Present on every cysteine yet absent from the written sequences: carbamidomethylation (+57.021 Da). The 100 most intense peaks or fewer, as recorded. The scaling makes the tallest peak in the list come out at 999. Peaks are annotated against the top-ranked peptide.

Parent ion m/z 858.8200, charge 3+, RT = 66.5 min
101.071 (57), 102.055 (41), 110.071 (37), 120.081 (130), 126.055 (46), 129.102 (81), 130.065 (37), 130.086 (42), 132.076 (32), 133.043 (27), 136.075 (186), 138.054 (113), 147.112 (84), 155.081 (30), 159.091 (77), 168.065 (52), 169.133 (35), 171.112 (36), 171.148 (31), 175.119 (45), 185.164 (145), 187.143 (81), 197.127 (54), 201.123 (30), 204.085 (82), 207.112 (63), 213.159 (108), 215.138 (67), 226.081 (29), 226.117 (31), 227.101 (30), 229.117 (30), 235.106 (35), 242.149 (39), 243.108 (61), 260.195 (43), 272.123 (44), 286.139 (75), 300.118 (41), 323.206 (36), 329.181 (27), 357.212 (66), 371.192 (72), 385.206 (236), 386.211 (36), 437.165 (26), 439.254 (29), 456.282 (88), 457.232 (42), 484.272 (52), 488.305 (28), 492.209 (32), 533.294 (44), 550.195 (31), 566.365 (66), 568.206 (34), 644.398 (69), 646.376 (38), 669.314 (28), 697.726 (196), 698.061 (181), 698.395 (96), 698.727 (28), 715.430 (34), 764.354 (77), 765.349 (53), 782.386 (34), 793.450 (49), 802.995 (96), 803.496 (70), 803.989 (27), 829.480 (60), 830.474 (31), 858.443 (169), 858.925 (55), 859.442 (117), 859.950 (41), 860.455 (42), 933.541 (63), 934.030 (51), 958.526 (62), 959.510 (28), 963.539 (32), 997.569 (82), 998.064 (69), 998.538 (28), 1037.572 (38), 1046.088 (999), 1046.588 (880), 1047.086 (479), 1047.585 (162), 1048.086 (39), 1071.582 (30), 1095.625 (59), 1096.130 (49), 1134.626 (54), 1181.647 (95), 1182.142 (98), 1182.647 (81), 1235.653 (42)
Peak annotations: 175.119 -> y1+ +R, 802.995 -> y15++, 933.541 -> y17++ +CT, 997.569 -> y19++ +GA, 1046.088 -> y20++ +P, 1095.625 -> y21++ +V, 1181.647 -> y23++ +GD, 213.159 -> b2+ +VL, 385.206 -> b4+ +GD, 484.272 -> b5+ +V, 1037.572 -> y20-NH3++, 998.538 -> b20-H2O++, 185.164 -> a2+, 357.212 -> a4+, 456.282 -> a5+, 226.117 -> internal PGA, 272.123 -> internal GDV, 286.139 -> internal LGD, 133.043 -> imm. C(cam), 386.211 -> b4+ iso1, 803.496 -> y15++ iso1, 998.064 -> y19++ iso1, 1046.588 -> y20++ iso1, 1047.086 -> y20++ iso2, 1047.585 -> y20++ iso3, 1096.130 -> y21++ iso1, 1182.142 -> y23++ iso1, 1182.647 -> y23++ iso2
Candidate sequences:
1) VLGDVPGACTPVVPTRIPAIVSLSR [fairly confident, 90%]
Mods: only the fixed ones
Elemental formula: C114H196N32O33S
Calculated monoisotopic mass: 2573.4363 Da
Intensity explained: 51%
Backbone bonds with an ion: 7 of 24
Organism: Homo sapiens
Order taken from the database: V1-L2, G3-D4, G7-A8, C9-T10, P11-S24

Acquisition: The sample was obtained from Homo sapiens. For digestion, trypsin was used. Fragmentation used: HCD.